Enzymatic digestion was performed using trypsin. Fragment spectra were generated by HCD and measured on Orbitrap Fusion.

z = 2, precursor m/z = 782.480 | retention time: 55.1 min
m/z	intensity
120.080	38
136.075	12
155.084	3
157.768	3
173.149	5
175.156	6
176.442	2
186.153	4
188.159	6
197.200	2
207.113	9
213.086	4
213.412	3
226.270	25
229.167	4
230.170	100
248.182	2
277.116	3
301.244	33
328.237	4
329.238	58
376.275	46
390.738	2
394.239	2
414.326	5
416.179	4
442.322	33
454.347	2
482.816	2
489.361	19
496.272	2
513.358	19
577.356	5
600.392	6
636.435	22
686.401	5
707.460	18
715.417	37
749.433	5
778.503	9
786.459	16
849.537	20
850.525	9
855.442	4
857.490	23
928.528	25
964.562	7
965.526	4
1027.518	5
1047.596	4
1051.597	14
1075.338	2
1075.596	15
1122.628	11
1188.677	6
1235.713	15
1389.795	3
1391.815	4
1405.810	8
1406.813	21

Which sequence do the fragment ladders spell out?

The precursor's neutral mass is 1562.945 Da, given m/z 782.480 and charge 2+.

y series, reading in from the C-terminus, initial value water plus a proton (19.018):
y1 376.275: +357.257 = K(+229.16)
y2 489.361: +113.086 = L/I
y4 707.460: +218.099 = possibly A + F (order not shown)
y5 778.503: +71.043 = A
y6 849.537: +71.034 = A
y7 964.562: +115.025 = D
y8 1051.597: +87.035 = S
y9 1122.628: +71.031 = A
y10 1235.713: +113.085 = L/I
From: last y ion; to: whole peptide (MH+); difference: 328.24 = V with the terminal +229.16

b series read N-terminus first; origin at a proton (1.007):
b1 329.238: +328.231 = V with the terminal +229.16
b2 442.322: +113.084 = L/I
b3 513.358: +71.036 = A
b4 600.392: +87.034 = S
b5 715.417: +115.025 = D
b6 786.459: +71.042 = A
b7 857.490: +71.031 = A
b8 928.528: +71.038 = A
b9 1075.596: +147.068 = F
b10 1188.677: +113.081 = L/I
From the last b ion to the whole peptide (MH+ - H2O): 357.27 = K(+229.16)

For the matched peptide, [+229.1629]-VLASDAAAFLK[+229.1629], the calculated mass is 1562.944 Da. These steps cannot tell L from I.

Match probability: 0.99
Ions assigned: 376.275 (y1+), 489.361 (y2+), 707.460 (y4+), 778.503 (y5+), 849.537 (y6+), 964.562 (y7+), 1051.597 (y8+), 1122.628 (y9+), 1235.713 (y10+), 329.238 (b1+), 442.322 (b2+), 513.358 (b3+), 600.392 (b4+), 715.417 (b5+), 786.459 (b6+), 857.490 (b7+), 928.528 (b8+), 1075.596 (b9+), 1188.677 (b10+), 301.244 (a1+), 414.326 (a2+), 1047.596 (a9+), 120.080 (imm. F), 230.170 (tag ion)